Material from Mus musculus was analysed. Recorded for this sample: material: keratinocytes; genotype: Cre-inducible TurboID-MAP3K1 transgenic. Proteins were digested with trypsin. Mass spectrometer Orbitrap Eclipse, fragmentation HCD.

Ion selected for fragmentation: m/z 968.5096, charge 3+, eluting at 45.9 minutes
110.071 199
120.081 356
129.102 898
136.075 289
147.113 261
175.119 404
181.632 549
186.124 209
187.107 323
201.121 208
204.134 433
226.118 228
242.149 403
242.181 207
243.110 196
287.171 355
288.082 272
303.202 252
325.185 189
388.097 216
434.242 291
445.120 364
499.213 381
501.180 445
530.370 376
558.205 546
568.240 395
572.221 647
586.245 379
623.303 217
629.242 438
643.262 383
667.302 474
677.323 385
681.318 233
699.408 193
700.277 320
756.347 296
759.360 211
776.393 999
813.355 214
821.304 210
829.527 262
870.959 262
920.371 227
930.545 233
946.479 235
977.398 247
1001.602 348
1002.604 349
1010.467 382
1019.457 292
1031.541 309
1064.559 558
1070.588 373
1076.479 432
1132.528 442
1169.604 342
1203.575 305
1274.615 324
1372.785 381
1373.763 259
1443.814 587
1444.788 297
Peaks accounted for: 147.113 y1 +K, 204.134 y2 +G, 303.202 y3 +V, 530.370 y5 +KV, 829.527 y8 +ALD, 930.545 y9 +T, 1001.602 y10 +A, 1372.785 y15, 1443.814 y16 +A, 1064.559 y24++, 287.171 b2 +[Carbamidomethyl]-TK, 434.242 b3 +F, 677.323 b5 +QD, 776.393 b6 +V, 1274.615 b12, 681.318 b13++ +S, 129.102 y1-H2O, 186.124 y2-H2O, 187.107 y2-NH3, 759.360 b6-NH3, 243.110 int(AGGG), 499.213 int(PSAGGE), 120.081 F immonium, 1002.604 y10 isotope
Sequence: [Carbamidomethyl]-TKFQDVPSAGGESVAGGGTVATALDKVVGK
Match probability: 0.35
Other contenders: TK[Carbamidomethyl]FQDVPSAGGESVAGGGTVATALDKVVGK [0.35]
Positional isomers that this scan does not fully resolve.
Neutral mass: 2902.507 Da